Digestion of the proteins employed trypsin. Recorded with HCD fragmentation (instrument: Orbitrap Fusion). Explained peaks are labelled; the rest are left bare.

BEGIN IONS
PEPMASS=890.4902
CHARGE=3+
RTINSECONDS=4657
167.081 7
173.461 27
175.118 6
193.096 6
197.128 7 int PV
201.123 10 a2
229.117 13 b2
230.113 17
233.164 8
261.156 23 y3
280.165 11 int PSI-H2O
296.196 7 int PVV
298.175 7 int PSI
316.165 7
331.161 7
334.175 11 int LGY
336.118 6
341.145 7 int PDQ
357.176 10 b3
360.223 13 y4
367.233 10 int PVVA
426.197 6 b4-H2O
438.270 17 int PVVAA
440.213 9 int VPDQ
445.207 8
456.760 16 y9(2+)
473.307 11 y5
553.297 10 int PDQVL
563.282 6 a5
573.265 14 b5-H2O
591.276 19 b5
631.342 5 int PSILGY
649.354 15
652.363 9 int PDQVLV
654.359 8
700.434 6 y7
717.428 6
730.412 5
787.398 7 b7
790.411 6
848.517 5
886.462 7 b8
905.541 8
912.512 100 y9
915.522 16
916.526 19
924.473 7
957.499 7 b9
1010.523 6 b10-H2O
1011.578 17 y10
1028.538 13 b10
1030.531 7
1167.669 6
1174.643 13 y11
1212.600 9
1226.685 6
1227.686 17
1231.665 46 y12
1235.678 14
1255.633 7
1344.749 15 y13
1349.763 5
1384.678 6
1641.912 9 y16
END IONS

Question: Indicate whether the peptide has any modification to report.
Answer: Modifications to report: none.

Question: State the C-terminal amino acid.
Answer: Lysine (K)

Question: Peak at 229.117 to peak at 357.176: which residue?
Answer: That is a gap of 128.059, so it matches glutamine (Q) (residue mass 128.059).

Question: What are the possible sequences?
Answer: VEQSFPVVAAPSILGYVPDQVLVGGK
Assignment confidence: high, 99%

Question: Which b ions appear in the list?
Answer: b2, b3, b5, b7, b8, b9 and b10.

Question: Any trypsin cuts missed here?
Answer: None present.

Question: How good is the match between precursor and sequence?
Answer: The theoretical value, m/z 890.4898, yields a relative error of +0.4 ppm.

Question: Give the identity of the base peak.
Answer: The annotation at m/z 912.512 is y9, which stands for the last 9 residues (PDQVLVGGK), charge 1+.